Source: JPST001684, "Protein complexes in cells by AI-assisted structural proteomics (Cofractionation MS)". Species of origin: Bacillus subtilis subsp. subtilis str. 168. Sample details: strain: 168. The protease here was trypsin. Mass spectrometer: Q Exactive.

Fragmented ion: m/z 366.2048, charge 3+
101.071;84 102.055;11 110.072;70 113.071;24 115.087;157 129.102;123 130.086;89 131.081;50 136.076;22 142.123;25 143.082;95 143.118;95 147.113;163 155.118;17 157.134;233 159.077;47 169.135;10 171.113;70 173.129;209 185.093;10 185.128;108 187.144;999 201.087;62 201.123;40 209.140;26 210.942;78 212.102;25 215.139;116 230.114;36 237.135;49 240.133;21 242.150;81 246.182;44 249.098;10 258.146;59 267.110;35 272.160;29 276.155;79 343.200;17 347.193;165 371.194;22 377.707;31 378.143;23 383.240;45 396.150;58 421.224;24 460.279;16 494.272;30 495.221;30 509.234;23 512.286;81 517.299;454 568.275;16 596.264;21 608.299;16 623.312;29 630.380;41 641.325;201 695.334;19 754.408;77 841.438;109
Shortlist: {"LAASLEEHVK": "confident"}
Elemental formula: C48H81N13O16 | Error: +0.1 ppm | Intensity explained: 34% | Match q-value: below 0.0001 | Species: Bacillus subtilis | Neutral mass: 1095.593 Da | Order not fixed by the main ion series: L1-A2
Peak identities:
y1+	147.113
y2+	246.182
y3+	383.240
y4+	512.286
y5+	641.325
y6+	754.408
y6++	377.707
y7+	841.438
y7++	421.224
b2+	185.128
b4+	343.200
y1-H2O+	129.102
y1-NH3+	130.086
y4-H2O+	494.272
y5-H2O+	623.312
a2+	157.134
int AAS-H2O	212.102
int AAS	230.114
int ASL	272.160
int EEH-H2O	378.143
int EEH	396.150
int EEHV	495.221
int LEEH	509.234
immonium E	102.055
immonium H	110.072